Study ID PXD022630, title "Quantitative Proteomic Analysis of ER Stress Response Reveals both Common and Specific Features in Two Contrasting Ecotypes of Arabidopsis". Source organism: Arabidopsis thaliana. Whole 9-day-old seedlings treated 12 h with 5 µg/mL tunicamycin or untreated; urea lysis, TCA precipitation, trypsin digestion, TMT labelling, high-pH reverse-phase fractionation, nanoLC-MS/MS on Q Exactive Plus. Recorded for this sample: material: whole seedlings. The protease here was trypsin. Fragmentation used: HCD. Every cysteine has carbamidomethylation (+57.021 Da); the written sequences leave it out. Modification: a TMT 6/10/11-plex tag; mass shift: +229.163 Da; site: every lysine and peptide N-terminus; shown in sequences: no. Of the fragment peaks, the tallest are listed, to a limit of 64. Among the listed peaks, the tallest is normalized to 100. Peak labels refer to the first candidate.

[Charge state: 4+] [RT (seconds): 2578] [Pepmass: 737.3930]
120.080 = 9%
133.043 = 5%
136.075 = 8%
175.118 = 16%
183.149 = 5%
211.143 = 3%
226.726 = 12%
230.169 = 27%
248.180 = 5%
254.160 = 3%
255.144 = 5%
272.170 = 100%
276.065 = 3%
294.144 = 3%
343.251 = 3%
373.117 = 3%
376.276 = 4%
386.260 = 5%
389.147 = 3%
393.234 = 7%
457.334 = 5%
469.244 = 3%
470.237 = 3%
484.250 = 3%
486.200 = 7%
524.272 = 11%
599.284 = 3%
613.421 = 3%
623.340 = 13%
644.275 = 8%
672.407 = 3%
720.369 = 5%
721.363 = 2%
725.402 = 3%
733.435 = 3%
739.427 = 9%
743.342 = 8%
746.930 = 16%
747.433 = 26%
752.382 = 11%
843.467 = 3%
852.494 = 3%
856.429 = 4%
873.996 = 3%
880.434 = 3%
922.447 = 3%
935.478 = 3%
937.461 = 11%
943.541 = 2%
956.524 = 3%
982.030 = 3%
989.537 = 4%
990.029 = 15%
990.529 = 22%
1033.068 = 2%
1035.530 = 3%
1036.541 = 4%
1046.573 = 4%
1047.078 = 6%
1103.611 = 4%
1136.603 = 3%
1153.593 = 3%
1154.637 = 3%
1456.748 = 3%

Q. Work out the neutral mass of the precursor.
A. In daltons, 2945.543, from (m/z − 1.00728) × 4.

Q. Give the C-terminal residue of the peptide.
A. Arginine, i.e. R.

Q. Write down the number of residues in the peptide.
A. Length: 21 residues.

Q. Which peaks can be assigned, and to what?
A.
175.118	y1 +R
272.170	y2 +P
484.250	y4 +PD
644.275	y5 +C
743.342	y6 +V
856.429	y7 +L
393.234	b1 +Y
524.272	b2 +M
623.340	b3 +V
752.382	b4 +E
880.434	b5 +Q
937.461	b6 +G
746.930	b9(2+) +VVK
254.160	y2-18
255.144	y2-17
183.149	int PL-28
211.143	int PL
276.065	int CD
373.117	int CPD
389.147	int LCD
457.334	int VK
470.237	int LVCP
486.200	int PLCD
599.284	int PLCDL
613.421	int GVVK
133.043	imm(C(cam))
136.075	imm(Y)
230.169	tag ion
747.433	b9(2+)+i

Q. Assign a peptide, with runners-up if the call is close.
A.
- YMVEQGVVKPLCDLLVCPDPR | 99%

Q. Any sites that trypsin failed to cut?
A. Count: 0.

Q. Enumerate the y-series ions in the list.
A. y1, y2, y4, y5, y6 and y7.

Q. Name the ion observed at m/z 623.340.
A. For m/z 623.340, the assignment is b3: the first 3 residues (YMV), charge 1+.